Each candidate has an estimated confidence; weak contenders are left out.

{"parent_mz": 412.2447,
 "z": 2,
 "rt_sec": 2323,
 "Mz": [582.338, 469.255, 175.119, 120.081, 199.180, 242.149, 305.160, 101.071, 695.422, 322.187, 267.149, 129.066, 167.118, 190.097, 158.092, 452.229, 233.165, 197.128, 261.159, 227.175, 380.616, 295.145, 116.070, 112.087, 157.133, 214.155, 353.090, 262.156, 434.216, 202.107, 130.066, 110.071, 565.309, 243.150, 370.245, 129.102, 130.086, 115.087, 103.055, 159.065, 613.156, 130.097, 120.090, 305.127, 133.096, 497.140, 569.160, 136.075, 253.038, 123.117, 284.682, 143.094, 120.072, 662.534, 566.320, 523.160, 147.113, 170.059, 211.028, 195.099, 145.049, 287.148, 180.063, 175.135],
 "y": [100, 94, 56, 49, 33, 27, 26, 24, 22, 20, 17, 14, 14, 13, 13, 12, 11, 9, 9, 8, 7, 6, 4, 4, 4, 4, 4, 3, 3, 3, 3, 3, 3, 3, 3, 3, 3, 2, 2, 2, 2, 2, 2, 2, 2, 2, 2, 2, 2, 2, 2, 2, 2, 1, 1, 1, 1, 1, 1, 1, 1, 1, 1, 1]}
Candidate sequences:
1. GAIIFFR (prob. 0.98)
PTMs: none; Monoisotopic mass: 822.4752 Da; Cleavages seen: 5 of 6; Protein match: Serine hydroxymethyltransferase (DASC09_007860, A0AAV5QFL8); Protein positions: 279-285
Peak assignments: 101.071: a2+, 112.087: imm R-NH3, 120.081: imm F, 129.066: b2+, 158.092: y1-NH3+, 175.119: y1+, 199.180: int. II-CO, 214.155: a3+, 227.175: int. II, 233.165: int. IF-CO, 242.149: b3+, 261.159: int. IF, 267.149: int. FF-CO, 295.145: int. FF, 305.160: y2-NH3+, 322.187: y2+, 452.229: y3-NH3+, 469.255: y3+, 565.309: y4-NH3+, 582.338: y4+, 695.422: y5+

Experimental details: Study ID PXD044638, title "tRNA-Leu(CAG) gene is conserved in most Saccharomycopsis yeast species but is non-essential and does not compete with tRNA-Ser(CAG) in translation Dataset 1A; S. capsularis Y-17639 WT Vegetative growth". Sample: Saccharomycopsis capsularis. The study tests whether the conserved tRNA-Leu(CAG) gene in Saccharomycopsis yeasts leads to leucine translation of CUG codons, which are normally read as serine. This dataset holds proteomics of wild-type S. capsularis grown vegetatively on YPD agar, measured as whole cell lysates or pseudo-fractions. Conditions of this sample: strain: NRRL Y-17639; genotype: wild type; material: cells; medium: YPD agar; time: vegetative growth, 3 days. The sample was digested using trypsin. The peptide ions were fragmented by HCD; the mass spectrometer was Q Exactive.